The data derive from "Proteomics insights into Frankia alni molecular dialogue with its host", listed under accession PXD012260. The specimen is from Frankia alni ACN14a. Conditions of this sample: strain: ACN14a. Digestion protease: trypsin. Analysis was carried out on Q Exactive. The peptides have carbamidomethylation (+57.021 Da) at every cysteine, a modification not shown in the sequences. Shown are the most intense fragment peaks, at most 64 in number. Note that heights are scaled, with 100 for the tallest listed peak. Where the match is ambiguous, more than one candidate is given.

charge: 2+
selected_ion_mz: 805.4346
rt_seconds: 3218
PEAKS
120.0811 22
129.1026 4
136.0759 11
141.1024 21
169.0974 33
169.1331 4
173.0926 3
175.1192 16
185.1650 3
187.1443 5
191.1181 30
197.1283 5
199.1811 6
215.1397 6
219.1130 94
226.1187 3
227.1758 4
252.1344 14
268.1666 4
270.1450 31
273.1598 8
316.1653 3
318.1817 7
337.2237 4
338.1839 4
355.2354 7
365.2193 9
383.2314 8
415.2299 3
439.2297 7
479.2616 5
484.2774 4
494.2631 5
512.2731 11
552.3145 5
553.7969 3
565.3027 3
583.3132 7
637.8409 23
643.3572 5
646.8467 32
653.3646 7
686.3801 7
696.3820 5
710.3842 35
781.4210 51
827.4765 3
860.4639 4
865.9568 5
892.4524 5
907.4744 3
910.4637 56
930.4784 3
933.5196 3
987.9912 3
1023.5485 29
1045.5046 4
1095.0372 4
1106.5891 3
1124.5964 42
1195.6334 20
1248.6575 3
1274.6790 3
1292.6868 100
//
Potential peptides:
1) FAVPATLEAGTLTYR, 0.99
Formula: C74H116N18O22 | Error: +2.2 ppm | Intensity explained: 87% | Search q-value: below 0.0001 | Protein: Protein-L-isoaspartate O-methyltransferase (FRAAL2702, Q0RMA4) | Location: 320-334 | Neutral mass: 1608.855 Da | Residues the ladder does not order: F1-A2
Explained peaks: 120.0811 imm F, 136.0759 imm Y, 141.1024 PA-CO internal, 169.0974 PA internal, 169.1331 VP-CO internal, 173.0926 AT internal, 175.1192 y1, 187.1443 TL-CO internal, 191.1181 a2, 197.1283 VP internal, 215.1397 TL internal, 219.1130 b2, 252.1344 PAT-H2O internal, 268.1666 AVP internal, 270.1450 PAT internal, 318.1817 b3, 338.1839 y2, 383.2314 PATL internal, 415.2299 b4, 439.2297 y3, 512.2731 y9^2+, 552.3145 y4, 553.7969 y10-H2O^2+, 583.3132 PATLEA internal, 637.8409 y12-H2O^2+, 646.8467 y12^2+, 653.3646 y5, 696.3820 y13^2+, 710.3842 y6, 781.4210 y7, 892.4524 y8-H2O, 910.4637 y8, 1023.5485 y9, 1106.5891 y10-H2O, 1124.5964 y10, 1195.6334 y11, 1274.6790 y12-H2O, 1292.6868 y12